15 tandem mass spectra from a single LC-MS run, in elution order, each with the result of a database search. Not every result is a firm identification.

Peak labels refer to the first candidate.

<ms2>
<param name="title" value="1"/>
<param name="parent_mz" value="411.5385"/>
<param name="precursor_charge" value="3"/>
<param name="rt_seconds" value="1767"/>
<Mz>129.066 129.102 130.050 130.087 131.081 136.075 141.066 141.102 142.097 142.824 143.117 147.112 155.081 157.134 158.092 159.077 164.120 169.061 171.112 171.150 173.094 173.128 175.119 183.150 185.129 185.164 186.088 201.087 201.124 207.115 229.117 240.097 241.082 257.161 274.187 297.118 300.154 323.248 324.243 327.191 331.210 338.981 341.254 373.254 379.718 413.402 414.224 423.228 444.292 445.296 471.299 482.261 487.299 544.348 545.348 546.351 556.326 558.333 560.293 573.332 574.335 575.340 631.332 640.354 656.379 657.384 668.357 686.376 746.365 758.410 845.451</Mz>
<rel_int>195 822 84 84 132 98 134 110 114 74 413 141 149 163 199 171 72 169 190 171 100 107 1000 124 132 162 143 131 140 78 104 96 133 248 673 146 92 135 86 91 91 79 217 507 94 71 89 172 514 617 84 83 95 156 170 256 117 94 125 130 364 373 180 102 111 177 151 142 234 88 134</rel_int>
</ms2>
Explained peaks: 175.119 = y1, 207.115 = y3^2, 560.293 = y4, 631.332 = y5, 746.365 = y6, 201.124 = b2, 158.092 = y1-NH3, 173.128 = a2
First choice: LSASQDAFHTR - fair

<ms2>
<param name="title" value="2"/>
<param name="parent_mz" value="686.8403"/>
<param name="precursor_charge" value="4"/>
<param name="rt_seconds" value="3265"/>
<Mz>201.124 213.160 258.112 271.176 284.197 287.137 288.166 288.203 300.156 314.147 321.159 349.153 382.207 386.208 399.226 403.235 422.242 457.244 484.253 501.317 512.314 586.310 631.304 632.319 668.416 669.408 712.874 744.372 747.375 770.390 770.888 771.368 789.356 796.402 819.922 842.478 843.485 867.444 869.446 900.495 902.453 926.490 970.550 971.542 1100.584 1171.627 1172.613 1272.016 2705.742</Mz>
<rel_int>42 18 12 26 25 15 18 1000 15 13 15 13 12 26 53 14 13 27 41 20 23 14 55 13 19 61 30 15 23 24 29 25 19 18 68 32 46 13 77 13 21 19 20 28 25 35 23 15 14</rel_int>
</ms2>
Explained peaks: -
First choice: not identified

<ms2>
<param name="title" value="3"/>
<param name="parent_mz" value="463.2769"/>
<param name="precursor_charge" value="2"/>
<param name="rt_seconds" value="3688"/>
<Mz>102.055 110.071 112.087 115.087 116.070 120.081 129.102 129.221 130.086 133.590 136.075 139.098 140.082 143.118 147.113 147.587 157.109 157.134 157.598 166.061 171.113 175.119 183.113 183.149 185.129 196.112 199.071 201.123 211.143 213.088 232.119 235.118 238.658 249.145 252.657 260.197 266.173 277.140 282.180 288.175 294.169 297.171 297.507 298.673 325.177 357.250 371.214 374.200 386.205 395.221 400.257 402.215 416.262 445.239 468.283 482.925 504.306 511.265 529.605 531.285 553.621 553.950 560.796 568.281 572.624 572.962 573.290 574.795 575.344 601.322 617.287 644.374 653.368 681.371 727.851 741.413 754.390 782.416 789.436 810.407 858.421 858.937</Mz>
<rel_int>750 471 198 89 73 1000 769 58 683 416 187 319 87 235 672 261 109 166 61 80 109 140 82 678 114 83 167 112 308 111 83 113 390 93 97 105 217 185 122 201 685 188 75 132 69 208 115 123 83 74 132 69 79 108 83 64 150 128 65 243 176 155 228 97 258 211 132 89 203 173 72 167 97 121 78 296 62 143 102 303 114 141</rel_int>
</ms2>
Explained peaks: 175.119 = y1, 416.262 = y4, 644.374 = y6, 371.214 = y7^2, 185.129 = b2, 282.180 = b3, 157.109 = y1-H2O, 157.134 = a2, 112.087 = imm R-NH3
First choice: AIPDLLAGR - tentative

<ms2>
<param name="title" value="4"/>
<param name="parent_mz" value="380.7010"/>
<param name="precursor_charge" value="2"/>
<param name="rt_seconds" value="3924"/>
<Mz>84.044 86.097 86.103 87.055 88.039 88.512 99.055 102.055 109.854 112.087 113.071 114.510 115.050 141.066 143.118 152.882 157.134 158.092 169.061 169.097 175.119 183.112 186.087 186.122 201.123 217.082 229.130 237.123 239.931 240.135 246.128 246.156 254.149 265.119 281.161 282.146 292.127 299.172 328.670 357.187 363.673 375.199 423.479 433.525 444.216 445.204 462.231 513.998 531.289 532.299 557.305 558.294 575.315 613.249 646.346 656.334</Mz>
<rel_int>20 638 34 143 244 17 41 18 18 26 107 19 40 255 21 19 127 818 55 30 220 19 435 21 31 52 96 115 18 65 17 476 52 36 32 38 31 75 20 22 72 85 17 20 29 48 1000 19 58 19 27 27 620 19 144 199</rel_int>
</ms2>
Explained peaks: -
First choice: none found

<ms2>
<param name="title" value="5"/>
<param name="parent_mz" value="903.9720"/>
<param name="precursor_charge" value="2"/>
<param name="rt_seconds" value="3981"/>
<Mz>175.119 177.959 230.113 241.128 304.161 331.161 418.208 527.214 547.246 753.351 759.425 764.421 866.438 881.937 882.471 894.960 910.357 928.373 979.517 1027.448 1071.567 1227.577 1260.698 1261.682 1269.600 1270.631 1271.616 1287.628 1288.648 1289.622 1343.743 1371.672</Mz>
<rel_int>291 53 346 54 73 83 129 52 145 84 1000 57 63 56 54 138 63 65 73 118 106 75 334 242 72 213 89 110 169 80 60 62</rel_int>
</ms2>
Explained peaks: 175.119 = y1, 753.351 = y7, 866.438 = y8, 979.517 = y9, 1260.698 = y12, 759.425 = y14^2, 547.246 = b5, 418.208 = y3-NH3, 894.960 = precursor-H2O^2
First choice: SSDTRPALILGSSSPYR - good
Calculated mass: 1805.9272 Da | Precursor error: +1.3 ppm | Explained intensity: 49% | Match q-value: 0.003 | From protein: 7-methyl-GTP pyrophosphatase (Rmet_2434, Q1LKL5)

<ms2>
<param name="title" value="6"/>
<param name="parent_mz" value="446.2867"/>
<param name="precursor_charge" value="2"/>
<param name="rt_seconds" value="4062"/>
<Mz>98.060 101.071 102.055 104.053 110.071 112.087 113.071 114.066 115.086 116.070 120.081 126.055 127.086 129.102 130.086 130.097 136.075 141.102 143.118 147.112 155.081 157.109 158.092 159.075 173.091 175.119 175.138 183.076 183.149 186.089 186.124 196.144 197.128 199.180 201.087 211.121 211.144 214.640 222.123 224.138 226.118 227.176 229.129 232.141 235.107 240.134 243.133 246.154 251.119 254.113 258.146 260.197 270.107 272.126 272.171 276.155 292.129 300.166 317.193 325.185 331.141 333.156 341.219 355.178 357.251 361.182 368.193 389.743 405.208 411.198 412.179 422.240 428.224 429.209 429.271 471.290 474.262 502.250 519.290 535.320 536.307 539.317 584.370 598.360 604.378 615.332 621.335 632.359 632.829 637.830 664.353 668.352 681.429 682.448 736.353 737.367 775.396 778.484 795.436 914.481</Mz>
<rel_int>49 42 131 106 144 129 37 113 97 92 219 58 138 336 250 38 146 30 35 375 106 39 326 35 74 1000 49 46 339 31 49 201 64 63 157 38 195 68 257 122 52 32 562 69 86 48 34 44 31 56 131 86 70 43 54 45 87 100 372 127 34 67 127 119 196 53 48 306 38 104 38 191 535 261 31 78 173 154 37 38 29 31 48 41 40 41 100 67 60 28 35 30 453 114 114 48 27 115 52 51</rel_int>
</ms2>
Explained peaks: 147.112 = y1, 260.197 = y2, 357.251 = y3, 471.290 = y4, 584.370 = y5, 681.429 = y6, 341.219 = y6^2, 778.484 = y7, 389.743 = y7^2, 211.144 = b2, 535.320 = b5, 129.102 = y1-H2O, 130.086 = y1-NH3, 183.149 = a2, 325.185 = internal-PLN, 422.240 = internal-PPLN, 519.290 = internal-PPLNP
First choice: IPPLNPLK - good
Calculated mass: 890.5589 Da | Precursor error: -0.1 ppm | Explained intensity: 27% | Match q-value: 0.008 | From protein: Transcriptional regulator, LysR family (Rmet_5424, Q1LC43)

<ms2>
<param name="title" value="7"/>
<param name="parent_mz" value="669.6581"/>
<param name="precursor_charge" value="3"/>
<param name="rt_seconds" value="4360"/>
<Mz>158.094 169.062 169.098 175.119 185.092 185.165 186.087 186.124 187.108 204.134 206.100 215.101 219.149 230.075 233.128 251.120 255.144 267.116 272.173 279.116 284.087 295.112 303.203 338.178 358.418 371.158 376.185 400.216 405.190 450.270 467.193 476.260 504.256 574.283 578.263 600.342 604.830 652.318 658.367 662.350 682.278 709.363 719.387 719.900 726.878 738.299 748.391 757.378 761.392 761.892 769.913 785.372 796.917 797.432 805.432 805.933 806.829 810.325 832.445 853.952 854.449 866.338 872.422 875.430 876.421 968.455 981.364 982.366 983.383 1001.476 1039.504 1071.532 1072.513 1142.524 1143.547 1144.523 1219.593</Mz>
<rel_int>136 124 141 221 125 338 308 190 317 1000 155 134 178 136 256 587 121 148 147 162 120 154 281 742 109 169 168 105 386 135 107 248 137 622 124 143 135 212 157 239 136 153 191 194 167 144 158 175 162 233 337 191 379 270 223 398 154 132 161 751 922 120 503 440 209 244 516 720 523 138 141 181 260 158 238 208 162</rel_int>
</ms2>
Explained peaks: 204.134 = y2, 376.185 = y4, 574.283 = y6, 875.430 = y9, 968.455 = y19^2, 709.363 = b8, 872.422 = b9, 186.124 = y2-H2O, 187.108 = y2-NH3, 578.263 = b7-H2O
First choice: AGASHATIYPYGPFPTGDGK - good
Calculated mass: 2005.9534 Da | Precursor error: -0.5 ppm | Explained intensity: 19% | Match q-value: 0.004 | From protein: L-carnitine dehydratase/bile acid-inducible protein F (CoA-transferase family) (Rmet_3834, Q1LGM2)

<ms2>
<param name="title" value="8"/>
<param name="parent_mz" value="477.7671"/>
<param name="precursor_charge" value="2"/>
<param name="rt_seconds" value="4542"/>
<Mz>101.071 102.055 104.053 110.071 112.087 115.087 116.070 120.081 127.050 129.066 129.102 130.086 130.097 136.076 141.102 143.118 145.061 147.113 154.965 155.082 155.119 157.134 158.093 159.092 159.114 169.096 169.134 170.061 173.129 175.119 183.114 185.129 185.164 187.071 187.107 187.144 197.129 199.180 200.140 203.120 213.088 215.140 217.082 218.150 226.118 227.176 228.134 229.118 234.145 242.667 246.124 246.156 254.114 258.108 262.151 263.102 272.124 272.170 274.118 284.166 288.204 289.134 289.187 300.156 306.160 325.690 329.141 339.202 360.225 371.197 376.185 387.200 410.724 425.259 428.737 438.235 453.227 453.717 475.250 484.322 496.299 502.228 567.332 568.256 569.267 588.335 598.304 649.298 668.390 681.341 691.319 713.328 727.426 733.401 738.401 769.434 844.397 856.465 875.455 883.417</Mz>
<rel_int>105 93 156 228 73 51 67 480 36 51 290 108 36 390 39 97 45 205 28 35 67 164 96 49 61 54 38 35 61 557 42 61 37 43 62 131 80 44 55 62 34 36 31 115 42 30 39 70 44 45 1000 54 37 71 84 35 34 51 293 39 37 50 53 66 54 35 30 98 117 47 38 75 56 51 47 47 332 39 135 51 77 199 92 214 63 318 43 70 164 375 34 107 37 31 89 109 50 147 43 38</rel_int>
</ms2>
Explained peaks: 147.113 = y1, 218.150 = y2, 289.187 = y3, 360.225 = y4, 475.250 = y5, 588.335 = y6, 254.114 = b3, 129.102 = y1-H2O, 130.086 = y1-NH3, 200.140 = y2-H2O, 155.082 = a2, 226.118 = a3, 101.071 = imm Q
First choice: [Gln->pyro-Glu]-QAAILDAAAK - good
Calculated mass: 953.5182 Da | Precursor error: +1.5 ppm | Explained intensity: 16% | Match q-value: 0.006 | From protein: tRNA and rRNA cytosine-C5-methylase (sun1, Q1LJC6)

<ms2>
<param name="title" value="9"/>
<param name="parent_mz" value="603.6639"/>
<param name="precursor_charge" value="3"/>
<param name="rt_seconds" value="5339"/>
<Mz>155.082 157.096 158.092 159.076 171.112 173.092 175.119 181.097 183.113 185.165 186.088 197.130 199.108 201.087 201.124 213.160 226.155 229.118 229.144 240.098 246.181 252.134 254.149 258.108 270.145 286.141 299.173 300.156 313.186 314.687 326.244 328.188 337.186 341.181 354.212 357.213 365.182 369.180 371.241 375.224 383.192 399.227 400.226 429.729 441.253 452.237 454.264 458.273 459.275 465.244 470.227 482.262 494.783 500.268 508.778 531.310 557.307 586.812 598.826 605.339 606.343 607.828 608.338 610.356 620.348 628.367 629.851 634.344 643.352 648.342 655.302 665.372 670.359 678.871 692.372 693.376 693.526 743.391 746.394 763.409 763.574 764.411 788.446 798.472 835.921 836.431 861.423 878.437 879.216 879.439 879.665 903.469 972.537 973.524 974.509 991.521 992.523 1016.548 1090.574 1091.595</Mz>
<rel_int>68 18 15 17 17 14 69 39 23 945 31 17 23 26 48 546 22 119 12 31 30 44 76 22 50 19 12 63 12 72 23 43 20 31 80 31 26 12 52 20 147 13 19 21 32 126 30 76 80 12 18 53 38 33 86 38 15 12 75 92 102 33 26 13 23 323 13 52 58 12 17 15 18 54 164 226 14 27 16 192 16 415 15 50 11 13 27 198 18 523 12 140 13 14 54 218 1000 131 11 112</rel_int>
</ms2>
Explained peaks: -
First choice: not identified
Some peaks fit a peptide that may have been co-isolated: IVLDASFSPVR (2+), giving 175.119 = y1, 213.160 = b2, 326.244 = b3, 371.241 = y3, 458.273 = y4, 605.339 = y5, 692.372 = y6, 763.409 = y7, 878.437 = y8, 991.521 = y9

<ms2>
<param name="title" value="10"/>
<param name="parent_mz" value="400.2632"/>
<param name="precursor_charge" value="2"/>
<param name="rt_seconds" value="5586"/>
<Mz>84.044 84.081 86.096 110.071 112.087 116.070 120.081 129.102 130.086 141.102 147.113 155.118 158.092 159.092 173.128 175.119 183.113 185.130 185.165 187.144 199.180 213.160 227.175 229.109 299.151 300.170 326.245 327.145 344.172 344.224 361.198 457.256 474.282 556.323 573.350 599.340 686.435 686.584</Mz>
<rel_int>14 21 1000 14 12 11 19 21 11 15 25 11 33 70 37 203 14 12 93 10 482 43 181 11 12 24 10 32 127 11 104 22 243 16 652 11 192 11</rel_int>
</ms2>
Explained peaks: -
First choice: unassigned

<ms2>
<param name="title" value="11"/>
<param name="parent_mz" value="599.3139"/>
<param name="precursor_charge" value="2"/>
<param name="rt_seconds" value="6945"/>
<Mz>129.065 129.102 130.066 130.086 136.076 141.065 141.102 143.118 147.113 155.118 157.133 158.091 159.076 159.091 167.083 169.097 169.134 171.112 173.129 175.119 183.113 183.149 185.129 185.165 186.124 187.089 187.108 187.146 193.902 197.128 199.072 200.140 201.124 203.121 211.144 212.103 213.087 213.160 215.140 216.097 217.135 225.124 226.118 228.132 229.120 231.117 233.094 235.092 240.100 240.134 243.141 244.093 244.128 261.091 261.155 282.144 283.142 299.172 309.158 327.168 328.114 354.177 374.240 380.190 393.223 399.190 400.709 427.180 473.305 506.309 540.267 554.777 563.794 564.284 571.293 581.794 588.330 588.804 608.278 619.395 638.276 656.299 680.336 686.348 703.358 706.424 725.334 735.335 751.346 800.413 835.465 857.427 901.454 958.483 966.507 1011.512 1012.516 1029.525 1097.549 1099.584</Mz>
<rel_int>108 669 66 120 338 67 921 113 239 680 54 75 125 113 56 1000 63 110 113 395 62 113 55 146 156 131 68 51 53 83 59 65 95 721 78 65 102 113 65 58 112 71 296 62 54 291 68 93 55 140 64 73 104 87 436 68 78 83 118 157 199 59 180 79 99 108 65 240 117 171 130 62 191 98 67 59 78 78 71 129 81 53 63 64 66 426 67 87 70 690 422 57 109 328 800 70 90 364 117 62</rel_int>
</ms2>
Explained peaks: 175.119 = y1, 393.223 = y3, 506.309 = y4, 619.395 = y5, 706.424 = y6, 835.465 = y7, 966.507 = y8, 1097.549 = y9, 231.117 = b2, 158.091 = y1-NH3, 540.267 = y9-H2O^2, 857.427 = b8-H2O, 203.121 = a2
First choice: VMMESLLAFR isolated at M+1 - good
Calculated mass: 1195.6093 Da | Explained intensity: 23%

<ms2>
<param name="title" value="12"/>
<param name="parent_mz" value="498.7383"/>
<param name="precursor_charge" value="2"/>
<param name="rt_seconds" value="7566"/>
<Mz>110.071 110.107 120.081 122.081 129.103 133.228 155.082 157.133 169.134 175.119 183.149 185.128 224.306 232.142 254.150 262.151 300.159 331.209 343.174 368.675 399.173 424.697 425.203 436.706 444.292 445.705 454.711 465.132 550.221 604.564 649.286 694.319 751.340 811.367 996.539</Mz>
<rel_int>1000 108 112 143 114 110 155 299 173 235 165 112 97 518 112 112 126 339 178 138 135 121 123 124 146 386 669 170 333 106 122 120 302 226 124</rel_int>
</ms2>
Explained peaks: -
First choice: none found

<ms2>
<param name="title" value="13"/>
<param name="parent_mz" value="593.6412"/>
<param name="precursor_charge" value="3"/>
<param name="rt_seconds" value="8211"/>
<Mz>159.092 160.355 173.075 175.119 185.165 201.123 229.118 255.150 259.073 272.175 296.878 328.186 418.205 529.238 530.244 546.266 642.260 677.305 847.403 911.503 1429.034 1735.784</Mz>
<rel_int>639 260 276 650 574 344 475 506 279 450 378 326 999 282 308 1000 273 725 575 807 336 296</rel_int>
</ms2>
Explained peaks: -
First choice: no confident match
Some peaks fit a peptide that may have been co-isolated: LDVVEM[Oxidation]LDGLMQGADR (3+), giving 175.119 = y1, 229.118 = b2, 328.186 = b3, 418.205 = y4, 546.266 = y5, 677.305 = y6, 847.403 = y8

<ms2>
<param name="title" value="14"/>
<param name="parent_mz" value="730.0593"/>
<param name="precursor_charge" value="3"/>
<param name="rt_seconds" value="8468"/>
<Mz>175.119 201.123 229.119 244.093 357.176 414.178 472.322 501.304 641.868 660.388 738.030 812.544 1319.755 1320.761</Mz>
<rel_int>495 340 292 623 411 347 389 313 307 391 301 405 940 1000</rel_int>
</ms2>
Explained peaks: 175.119 = y1, 472.322 = y4, 812.544 = y7, 1319.755 = y11, 660.388 = y11^2, 229.119 = b2, 357.176 = b3, 201.123 = a2, 244.093 = internal-DQ, 414.178 = internal-EFH, 1320.761 = y11+i
First choice: IDQVEFHPSWHNLLALLR - good
Calculated mass: 2187.1589 Da | Precursor error: -1.3 ppm | Explained intensity: 86% | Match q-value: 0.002 | From protein: Isovaleryl CoA dehydrogenase (aidB, Q1LS29)

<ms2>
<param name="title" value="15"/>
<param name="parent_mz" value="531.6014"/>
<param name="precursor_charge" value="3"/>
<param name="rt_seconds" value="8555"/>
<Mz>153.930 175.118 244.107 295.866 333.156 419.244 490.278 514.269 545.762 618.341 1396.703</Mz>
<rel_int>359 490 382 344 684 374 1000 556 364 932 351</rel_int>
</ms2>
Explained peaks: 175.118 = y1, 419.244 = y3, 490.278 = y4, 618.341 = y5, 333.156 = b3, 244.107 = internal-GW
First choice: FQGWIEDVQALMR - good
Calculated mass: 1591.7817 Da | Precursor error: +0.4 ppm | Explained intensity: 66% | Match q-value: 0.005 | From protein: Lipoprotein (Rmet_0185, Q1LS05)

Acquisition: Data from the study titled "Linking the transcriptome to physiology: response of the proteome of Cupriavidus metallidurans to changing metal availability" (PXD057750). Origin (species): Cupriavidus metallidurans CH34. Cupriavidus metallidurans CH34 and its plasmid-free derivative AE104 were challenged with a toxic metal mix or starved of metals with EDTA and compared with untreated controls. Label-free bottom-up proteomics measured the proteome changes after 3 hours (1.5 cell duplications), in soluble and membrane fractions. Sample details: medium: Tris-buffered mineral salt medium with sodium gluconate. Protein cleavage by trypsin. Fragmentation by HCD; spectra measured on Orbitrap Exploris 480.